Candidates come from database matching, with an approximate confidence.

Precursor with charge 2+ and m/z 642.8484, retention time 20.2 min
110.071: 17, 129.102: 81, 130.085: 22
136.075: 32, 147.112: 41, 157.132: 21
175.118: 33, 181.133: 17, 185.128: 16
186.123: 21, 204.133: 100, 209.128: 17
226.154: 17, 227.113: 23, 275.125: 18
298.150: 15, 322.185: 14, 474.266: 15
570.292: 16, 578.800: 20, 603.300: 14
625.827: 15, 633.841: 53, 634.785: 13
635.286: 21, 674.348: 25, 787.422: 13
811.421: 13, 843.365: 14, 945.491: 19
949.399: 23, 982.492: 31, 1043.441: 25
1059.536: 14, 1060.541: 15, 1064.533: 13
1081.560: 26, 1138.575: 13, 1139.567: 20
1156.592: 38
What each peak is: 147.11 y1 +K, 204.13 y2 +G, 474.27 y5 +NGV, 674.35 y7 +AE, 787.42 y8 +L, 945.49 y10 +GT, 1059.54 y11 +N, 1156.59 y12 +P, 578.80 y12^2+, 226.15 b2 +KP, 811.42 b8, 982.49 b10 +NG, 1081.56 b11 +V, 1138.58 b12 +G, 129.10 y1-H2O, 130.09 y1-NH3, 186.12 y2-H2O, 1139.57 y12-NH3, 209.13 b2-NH3, 322.19 b3-H2O, 1064.53 b11-NH3, 633.84 precursor-H2O^2+, 157.13 internal LA-CO, 185.13 internal LA, 1060.54 y11 isotope
ID: KPNGTLAENGVGK
P(correct): 0.99
Theoretical neutral mass: 1283.6834 Da
Matched intensity: 70%
Backbone bonds with an ion: 9 of 12
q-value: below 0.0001
Measured neutral mass: 1283.682 Da
Stretches of unproven order: G4-T5, A7-E8, N9-G10

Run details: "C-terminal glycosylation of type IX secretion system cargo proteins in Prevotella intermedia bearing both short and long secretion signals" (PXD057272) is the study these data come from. The sample comes from Prevotella intermedia ATCC 25611 = DSM 20706. Conditions of this sample: strain: ATCC 25611; medium: brain-heart infusion and tryptic soy broth with hemin, vitamin K and cysteine; time: 24 h growth. Protein digestion was performed with trypsin. MS/MS acquired on Orbitrap Fusion Lumos.